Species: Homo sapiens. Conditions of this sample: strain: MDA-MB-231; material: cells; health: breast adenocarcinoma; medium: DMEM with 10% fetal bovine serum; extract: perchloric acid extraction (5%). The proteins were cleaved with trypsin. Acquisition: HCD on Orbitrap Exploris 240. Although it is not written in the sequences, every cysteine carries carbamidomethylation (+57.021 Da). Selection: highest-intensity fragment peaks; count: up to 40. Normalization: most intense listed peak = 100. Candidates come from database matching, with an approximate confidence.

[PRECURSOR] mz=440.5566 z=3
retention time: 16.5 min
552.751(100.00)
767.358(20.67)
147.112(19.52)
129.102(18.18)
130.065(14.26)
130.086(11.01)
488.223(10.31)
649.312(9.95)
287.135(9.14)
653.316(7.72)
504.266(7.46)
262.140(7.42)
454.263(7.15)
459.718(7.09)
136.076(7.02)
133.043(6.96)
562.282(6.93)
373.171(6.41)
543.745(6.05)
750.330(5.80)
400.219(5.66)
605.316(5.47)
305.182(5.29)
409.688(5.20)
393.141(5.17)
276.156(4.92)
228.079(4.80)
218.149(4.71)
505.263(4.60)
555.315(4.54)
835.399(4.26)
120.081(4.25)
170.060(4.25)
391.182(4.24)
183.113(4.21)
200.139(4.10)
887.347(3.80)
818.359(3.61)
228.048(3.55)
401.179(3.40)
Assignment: KPEVTCTLEDK
Match probability: 99%
Also possible: nothing close
Formula: C55H94N14O21S
Precursor mass error: +3.1 ppm
Intensity explained: 26%
Bonds covered: 7 of 10
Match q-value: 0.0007
From protein: Transcription elongation factor A protein-like 4 (TCEAL4, Q96EI5)
Residues the ladder does not order: K1-V4
Peak identities: y1-H2O = 129.102; y1-NH3 = 130.086; immonium C(cam) = 133.043; y1 = 147.112; y2 = 262.140; y3-H2O = 373.171; y3 = 391.182; b4 = 454.263; y4 = 504.266; b5 = 555.315; y5 = 605.316